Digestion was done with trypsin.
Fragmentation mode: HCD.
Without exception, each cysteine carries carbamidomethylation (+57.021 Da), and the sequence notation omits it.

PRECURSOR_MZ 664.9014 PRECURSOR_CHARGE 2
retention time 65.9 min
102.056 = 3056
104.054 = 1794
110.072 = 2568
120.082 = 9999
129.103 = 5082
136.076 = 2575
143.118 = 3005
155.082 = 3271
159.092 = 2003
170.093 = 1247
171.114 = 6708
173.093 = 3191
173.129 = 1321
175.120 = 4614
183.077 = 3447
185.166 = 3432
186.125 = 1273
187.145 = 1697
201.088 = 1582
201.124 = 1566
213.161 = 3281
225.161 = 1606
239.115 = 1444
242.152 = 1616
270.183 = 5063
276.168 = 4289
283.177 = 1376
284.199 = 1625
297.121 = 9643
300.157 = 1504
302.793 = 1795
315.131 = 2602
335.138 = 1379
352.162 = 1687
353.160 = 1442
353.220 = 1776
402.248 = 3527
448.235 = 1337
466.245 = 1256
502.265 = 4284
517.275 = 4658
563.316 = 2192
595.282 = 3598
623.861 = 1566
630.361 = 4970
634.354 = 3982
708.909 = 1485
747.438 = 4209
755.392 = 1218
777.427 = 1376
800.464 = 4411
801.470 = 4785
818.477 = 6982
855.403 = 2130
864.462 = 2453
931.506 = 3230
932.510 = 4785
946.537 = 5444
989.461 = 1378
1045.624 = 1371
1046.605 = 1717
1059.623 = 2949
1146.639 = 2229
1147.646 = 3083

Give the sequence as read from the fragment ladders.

The precursor appears at m/z 664.9014 with charge 2+; its neutral mass is 1327.788 Da.

y ions: C-terminus first, starting mass water plus a proton (19.018):
y1 175.120: +156.102 = R
y2 276.168: +101.048 = T
y ion 563.316: +287.148 = a gap that may be M + R (this step gives no order)
y ion 634.354: +71.038 = A
y ion 747.438: +113.084 = L/I
y ion 818.477: +71.039 = A
y ion 946.537: +128.060 = Q
y ion 1059.623: +113.086 = L/I
From the last y ion up to MH+: 269.17 = a gap that may be L/I + R (this step gives no order)

Reading the b ions from the N-terminus, with a proton (1.007) as the start:
b2 171.114: +170.107 = a gap that may be A + V, or G + L/I (this step gives no order)
b3 270.183: +99.069 = V

Combined: {170.107}VLQALA{287.148}TR. These steps give only the mass of each gap. L is written for L/I.

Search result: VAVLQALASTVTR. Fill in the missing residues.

- VA: calculated 170.106, observed 170.107
- STV: calculated 287.148, observed 287.148
Its calculated mass is 1327.782 Da, and the precursor gives 1327.788.

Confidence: 99%
Matched peaks: 175.120 is y1 +R, 276.168 is y2 +T, 563.316 is y5 +STV, 634.354 is y6 +A, 747.438 is y7 +L, 818.477 is y8 +A, 946.537 is y9 +Q, 1059.623 is y10 +L, 171.114 is b2 +VA, 270.183 is b3 +V, 800.464 is y8-18, 143.118 is a2, 284.199 is internal AVL
Likely also present: EANMEGIVTIMGLKPETR (3+), giving 201.088 is b2, 315.131 is b3, 502.265 is y4, 630.361 is y5, 931.506 is y8